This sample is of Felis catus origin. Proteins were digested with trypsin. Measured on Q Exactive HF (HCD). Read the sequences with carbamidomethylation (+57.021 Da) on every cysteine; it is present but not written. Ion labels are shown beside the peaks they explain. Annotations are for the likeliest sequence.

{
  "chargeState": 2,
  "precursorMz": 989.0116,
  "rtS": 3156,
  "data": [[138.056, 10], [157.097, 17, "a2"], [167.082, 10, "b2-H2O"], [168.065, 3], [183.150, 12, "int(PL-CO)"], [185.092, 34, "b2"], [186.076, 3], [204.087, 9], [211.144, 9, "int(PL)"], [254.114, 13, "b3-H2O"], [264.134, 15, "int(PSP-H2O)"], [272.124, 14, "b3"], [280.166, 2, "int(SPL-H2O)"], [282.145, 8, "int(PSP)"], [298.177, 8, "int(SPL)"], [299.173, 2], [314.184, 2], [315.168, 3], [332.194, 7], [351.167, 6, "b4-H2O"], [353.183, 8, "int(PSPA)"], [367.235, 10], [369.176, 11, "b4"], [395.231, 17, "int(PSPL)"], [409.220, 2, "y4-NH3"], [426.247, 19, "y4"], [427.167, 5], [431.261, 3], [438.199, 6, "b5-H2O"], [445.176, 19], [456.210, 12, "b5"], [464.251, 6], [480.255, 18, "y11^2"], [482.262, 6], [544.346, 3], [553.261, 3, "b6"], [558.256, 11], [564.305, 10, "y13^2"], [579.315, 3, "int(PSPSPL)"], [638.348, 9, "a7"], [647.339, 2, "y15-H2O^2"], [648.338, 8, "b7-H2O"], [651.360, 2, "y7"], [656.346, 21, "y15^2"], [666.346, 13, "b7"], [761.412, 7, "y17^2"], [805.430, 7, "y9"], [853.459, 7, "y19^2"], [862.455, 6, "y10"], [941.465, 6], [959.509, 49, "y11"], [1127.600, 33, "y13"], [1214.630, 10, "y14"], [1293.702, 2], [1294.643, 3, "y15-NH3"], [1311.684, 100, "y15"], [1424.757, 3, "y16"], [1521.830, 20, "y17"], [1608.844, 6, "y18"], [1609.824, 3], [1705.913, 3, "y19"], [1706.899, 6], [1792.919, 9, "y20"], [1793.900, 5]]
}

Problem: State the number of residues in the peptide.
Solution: A total of 22 residues.

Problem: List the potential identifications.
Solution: SPSPSPLPSPAPGPGPGAPGPR (0.99)